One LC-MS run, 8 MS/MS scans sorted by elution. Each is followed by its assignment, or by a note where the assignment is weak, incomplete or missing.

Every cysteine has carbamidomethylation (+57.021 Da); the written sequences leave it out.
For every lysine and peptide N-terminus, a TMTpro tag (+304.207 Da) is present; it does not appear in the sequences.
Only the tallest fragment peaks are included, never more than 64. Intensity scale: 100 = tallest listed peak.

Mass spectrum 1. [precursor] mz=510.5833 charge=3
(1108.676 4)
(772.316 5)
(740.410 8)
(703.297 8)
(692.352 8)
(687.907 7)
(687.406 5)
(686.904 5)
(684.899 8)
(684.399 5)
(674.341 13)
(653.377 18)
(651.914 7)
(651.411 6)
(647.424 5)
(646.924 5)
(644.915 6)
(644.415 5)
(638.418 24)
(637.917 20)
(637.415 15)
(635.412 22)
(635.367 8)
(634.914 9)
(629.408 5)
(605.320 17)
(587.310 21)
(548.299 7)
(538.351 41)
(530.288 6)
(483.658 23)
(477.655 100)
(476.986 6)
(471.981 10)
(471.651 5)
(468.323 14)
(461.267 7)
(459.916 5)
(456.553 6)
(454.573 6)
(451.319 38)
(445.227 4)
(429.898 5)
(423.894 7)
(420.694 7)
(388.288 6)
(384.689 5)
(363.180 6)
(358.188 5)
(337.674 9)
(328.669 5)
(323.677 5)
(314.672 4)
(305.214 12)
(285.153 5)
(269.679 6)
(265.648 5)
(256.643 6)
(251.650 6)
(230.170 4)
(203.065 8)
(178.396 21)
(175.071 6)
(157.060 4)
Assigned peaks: y2 (538.351); y1 (451.319); y3 (653.377); b4-H3PO4 (605.320); tag ion (305.214); y3-H2O (635.367); b5-H3PO4 (692.352); y4 (740.410); b4 (703.297); b3-H3PO4 (548.299); b2-H3PO4 (461.267); y2(2+) (269.679); b5-H2O (772.316)
Sequences that fit:
* SS[+79.9663]SGSSDSK [50%]
* S[+79.9663]SSGSSDSK [30%]
* SSS[+79.9663]GSSDSK [15%]
Too few site-determining ions to place the modification firmly.

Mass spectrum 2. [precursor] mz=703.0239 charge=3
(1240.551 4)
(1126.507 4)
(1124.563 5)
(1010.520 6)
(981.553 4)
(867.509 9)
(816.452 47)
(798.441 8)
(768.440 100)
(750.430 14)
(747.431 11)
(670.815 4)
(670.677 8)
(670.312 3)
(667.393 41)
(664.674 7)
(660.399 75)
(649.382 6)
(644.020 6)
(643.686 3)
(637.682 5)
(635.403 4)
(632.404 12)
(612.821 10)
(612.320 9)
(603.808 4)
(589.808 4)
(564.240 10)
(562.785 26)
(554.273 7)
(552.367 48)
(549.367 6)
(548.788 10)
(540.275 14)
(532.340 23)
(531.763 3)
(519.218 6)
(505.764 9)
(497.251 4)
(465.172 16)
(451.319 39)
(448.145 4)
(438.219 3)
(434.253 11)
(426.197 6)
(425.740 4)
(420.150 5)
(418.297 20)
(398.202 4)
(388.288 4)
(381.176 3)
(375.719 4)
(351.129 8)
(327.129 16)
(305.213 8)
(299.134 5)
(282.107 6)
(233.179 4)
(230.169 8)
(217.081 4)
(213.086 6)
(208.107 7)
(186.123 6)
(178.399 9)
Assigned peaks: y4 (768.440); b3 (660.399); y2 (552.367); b5-H3PO4 (816.452); y3 (667.393); y1 (451.319); b2 (532.340); b1 (418.297); int. PDN (327.129); y7-NH3(2+) (540.275); y4-H2O (750.430); a3 (632.404); b4 (747.431); y7(2+) (548.788); y5 (867.509); tag ion (305.213); y3-H2O (649.382); int. PD (213.086); int. PDNV (426.197); b8 (1240.551); int. TD (217.081); y6 (981.553); y4-H2O(2+) (375.719); b7 (1126.507)
Sequences that fit:
* LNQSS[+79.9663]PDNVTDTK [98%]

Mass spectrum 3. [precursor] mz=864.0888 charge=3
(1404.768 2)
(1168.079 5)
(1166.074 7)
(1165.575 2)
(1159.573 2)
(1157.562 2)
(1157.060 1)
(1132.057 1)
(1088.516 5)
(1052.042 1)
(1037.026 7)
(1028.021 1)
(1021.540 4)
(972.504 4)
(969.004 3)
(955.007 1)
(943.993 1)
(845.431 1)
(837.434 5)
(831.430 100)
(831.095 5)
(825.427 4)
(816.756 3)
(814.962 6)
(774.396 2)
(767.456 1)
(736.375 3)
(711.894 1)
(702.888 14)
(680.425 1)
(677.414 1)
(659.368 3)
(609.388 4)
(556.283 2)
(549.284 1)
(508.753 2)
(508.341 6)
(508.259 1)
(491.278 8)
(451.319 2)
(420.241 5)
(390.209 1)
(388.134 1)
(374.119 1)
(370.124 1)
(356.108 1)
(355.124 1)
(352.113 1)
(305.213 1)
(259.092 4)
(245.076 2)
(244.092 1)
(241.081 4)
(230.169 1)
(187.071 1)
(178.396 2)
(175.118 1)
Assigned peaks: p-H3PO4(3+) (831.430); y14-H3PO4(2+) (702.888); y22-H3PO4(2+) (1037.026); b9 (1088.516); b1 (420.241); y10-H3PO4 (1021.540); y21-H3PO4(2+) (972.504); b18(2+) (969.004); b13(2+) (736.375); y5-H3PO4 (556.283); b5 (774.396); y14-H3PO4 (1404.768); y1 (175.118); int. AGD (244.092); b6 (845.431); int. EG (187.071); b2 (549.284); tag ion (305.213); b20-H3PO4(2+) (1052.042); y3 (390.209); y20-H3PO4(2+) (943.993)
Sequences that fit:
* DEGPAAAGDGLGRPLGPTPS[+79.9663]QSR [75%]
* DEGPAAAGDGLGRPLGPT[+79.9663]PSQSR [10%]
Too few site-determining ions to place the modification firmly.

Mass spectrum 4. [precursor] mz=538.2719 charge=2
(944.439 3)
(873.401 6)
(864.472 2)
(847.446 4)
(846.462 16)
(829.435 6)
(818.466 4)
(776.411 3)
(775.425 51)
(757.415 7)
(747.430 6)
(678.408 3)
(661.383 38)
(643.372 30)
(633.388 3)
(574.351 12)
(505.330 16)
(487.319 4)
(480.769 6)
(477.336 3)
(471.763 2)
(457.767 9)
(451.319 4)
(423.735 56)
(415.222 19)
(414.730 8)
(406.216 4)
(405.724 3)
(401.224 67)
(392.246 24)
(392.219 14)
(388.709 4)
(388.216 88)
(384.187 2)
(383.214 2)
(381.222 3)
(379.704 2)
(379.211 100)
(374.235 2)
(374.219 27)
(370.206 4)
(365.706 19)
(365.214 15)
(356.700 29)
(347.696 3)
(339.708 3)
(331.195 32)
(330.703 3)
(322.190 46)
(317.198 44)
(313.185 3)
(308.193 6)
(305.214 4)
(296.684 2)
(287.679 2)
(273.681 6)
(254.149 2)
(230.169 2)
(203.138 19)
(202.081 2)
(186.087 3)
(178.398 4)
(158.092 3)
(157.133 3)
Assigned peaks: b5-H3PO4 (775.425); b4-H3PO4 (661.383); b1 (392.246); y2 (203.138); b2 (505.330); b6-H3PO4 (846.462); b3-H3PO4 (574.351); b5 (873.401); b2-H2O (487.319); tag ion (305.214); b6 (944.439); a2 (477.336)
Sequences that fit:
* SIS[+79.9663]SNAL [50%]
* SISS[+79.9663]NAL [50%]
Too few site-determining ions to place the modification firmly.

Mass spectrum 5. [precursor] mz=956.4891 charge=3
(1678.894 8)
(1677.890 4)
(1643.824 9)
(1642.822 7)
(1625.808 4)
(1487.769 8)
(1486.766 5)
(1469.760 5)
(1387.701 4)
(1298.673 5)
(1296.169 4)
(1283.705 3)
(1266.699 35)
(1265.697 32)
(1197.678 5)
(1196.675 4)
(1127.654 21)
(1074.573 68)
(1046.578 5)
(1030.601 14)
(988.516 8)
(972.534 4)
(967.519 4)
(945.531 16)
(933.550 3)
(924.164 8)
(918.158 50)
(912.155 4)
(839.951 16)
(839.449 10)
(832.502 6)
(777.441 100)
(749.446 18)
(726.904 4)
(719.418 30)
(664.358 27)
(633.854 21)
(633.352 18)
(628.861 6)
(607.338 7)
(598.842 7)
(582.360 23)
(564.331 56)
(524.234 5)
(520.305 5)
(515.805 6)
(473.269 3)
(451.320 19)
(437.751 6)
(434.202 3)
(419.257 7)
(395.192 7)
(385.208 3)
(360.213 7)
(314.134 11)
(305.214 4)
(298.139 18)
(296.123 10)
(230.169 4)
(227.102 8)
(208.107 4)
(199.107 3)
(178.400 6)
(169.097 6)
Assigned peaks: b5 (777.441); b8 (1074.573); y7(2+) (564.331); y3 (719.418); b4 (664.358); y2 (582.360); y7 (1127.654); y1 (451.320); int. PAE (298.139); a5 (749.446); b7 (945.531); y6 (1030.601); int. PES (314.134); int. PES-H2O (296.123); b14-H3PO4+i (1643.824); int. EP (227.102); b12+i (1487.769); b14-H3PO4 (1642.822); b3 (607.338); y3(2+) (360.213); y8-H3PO4(2+) (598.842); b1 (419.257); int. PAEP (395.192); y4 (832.502); int. PA (169.097); y6(2+) (515.805); b12 (1486.766); b2 (520.305); y8-H3PO4+i (1197.678); int. PAEPE (524.234); a8 (1046.578); tag ion (305.214); b11 (1387.701); y8-H3PO4 (1196.675); y5 (933.550); y9-H3PO4 (1283.705); int. PT (199.107)
Sequences that fit:
* NTSGLPAEPESVSS[+79.9663]PPTLHMK [98%]

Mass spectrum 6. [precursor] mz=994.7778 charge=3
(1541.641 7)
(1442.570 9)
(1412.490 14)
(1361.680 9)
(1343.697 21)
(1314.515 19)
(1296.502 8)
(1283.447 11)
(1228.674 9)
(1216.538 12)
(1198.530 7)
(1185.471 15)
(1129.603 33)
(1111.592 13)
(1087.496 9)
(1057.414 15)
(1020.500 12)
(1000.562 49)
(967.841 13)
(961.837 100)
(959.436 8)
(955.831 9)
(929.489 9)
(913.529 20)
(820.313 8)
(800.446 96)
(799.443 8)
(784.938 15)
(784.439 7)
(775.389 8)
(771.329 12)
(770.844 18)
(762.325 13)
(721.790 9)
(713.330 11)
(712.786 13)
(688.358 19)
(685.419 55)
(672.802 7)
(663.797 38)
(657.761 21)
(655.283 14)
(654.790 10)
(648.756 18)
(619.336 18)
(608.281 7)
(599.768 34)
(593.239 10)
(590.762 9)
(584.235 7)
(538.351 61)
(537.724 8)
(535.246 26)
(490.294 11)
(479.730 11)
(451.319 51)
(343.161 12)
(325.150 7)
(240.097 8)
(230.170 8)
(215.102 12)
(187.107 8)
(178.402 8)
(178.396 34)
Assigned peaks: y4 (800.446); y2 (538.351); y3 (685.419); y1 (451.319); y6 (1000.562); y7 (1129.603); y9 (1343.697); y5 (913.529); b9-H3PO4 (1314.515); b4-H3PO4 (688.358); b3 (619.336); b8-H3PO4 (1185.471); b7-H3PO4 (1057.414); b9 (1412.490); y7-H2O (1111.592); int. VD (215.102); int. QVD (343.161); b8 (1283.447); b2 (490.294); y8 (1228.674); b10-H3PO4 (1442.570); b5-H3PO4 (775.389); int. VD-CO (187.107); b11-H3PO4 (1541.641)
Sequences that fit:
* GQES[+79.9663]SS[+79.9663]DQEQVDVESIDFSK [65%]
* GQESS[+79.9663]S[+79.9663]DQEQVDVESIDFSK [30%]
Too few site-determining ions to place the modification firmly.

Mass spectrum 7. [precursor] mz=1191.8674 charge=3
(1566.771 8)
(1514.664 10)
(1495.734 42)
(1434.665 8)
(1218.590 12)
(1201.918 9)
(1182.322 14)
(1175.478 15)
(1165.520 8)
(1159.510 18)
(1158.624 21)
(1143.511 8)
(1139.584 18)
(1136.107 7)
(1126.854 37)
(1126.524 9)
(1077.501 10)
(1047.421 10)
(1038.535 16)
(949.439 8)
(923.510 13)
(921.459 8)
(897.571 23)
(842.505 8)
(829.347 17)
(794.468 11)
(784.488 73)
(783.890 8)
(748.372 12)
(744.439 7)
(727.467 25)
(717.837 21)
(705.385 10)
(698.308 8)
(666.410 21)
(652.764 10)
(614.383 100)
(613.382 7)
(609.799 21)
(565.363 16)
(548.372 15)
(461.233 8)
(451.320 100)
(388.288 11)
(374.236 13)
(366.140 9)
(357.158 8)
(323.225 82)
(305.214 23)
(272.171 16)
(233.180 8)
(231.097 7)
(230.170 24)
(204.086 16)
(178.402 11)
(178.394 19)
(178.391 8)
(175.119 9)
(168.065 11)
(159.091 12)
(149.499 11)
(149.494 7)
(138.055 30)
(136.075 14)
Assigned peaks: y1 (451.320); y10 (1495.734); tag ion (305.214); y3 (666.410); y7 (1139.584); b4 (829.347); y2 (565.363); y6 (1038.535); b7 (1175.478); y5 (923.510); y10(2+) (748.372); y4 (794.468); b6 (1047.421); b7-H3PO4 (1077.501); y17-H2O(2+) (1126.524); y11 (1566.771); int. PMQ (357.158); y11(2+) (783.890); b3 (698.308); b6-H3PO4 (949.439)
Sequences that fit:
* S[+79.9663]PEMSMQEDCISDIAPMQTDEQTNK [99%]

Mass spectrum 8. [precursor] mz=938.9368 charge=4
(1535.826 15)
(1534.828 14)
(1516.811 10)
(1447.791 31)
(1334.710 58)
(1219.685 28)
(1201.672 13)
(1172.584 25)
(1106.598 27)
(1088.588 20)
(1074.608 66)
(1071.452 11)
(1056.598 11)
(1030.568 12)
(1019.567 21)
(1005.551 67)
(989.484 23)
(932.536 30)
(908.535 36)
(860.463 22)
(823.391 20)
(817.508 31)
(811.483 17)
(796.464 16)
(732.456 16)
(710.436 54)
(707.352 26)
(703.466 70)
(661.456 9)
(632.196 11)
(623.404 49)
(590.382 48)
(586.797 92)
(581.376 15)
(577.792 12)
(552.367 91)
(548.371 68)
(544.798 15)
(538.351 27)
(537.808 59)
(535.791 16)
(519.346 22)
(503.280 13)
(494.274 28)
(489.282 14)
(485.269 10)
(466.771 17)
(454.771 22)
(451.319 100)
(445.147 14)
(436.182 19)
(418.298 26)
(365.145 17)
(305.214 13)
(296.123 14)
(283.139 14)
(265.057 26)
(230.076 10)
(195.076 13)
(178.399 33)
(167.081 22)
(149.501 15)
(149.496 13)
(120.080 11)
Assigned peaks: y1 (451.319); y8(2+) (586.797); y2 (552.367); b4 (703.466); y8-H3PO4 (1074.608); y8-H3PO4(2+) (537.808); b10 (1334.710); y4 (710.436); y3 (623.404); b3 (590.382); y6 (908.535); b5 (817.508); b11 (1447.791); b6 (932.536); b9 (1219.685); b8 (1106.598); int. PS[+79.9663] (265.057); b1 (418.298); y8 (1172.584); y6(2+) (454.771); b2 (519.346); b7 (1019.567); b8-H2O (1088.588); y5 (811.483); b12+i (1535.826); y7-H3PO4(2+) (489.282); b12 (1534.828); tag ion (305.214); b9-H2O (1201.672); y8-H2O(2+) (577.792); b12-H2O (1516.811); int. ND (230.076)
Sequences that fit:
* LTALNDSSLDLSMDSDNS[+79.9663]MSVPS[+79.9663]PTSATK [40%]
* LTALNDSSLDLSMDS[+79.9663]DNSMSVPS[+79.9663]PTSATK [30%]
* LTALNDSSLDLSMDSDNSMS[+79.9663]VPS[+79.9663]PTSATK [20%]
Too few site-determining ions to place the modification firmly.

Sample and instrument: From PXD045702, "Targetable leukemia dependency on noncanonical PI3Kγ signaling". organism=Homo sapiens. The study examines the dependency of acute leukemia cells on noncanonical PI3Kγ signaling, including PAK1 as a substrate, and the effects of the PI3Kγ inhibitor eganelisib. These runs are two injections of one TMTpro-18plex multiplexed phosphopeptide-enriched sample, so the conditions are mixed within each run. Sample conditions: extract: phosphopeptide enrichment (Fe-NTA). Cleavage enzyme: trypsin. The measurements used Orbitrap Fusion Lumos as the mass spectrometer and HCD for fragmentation.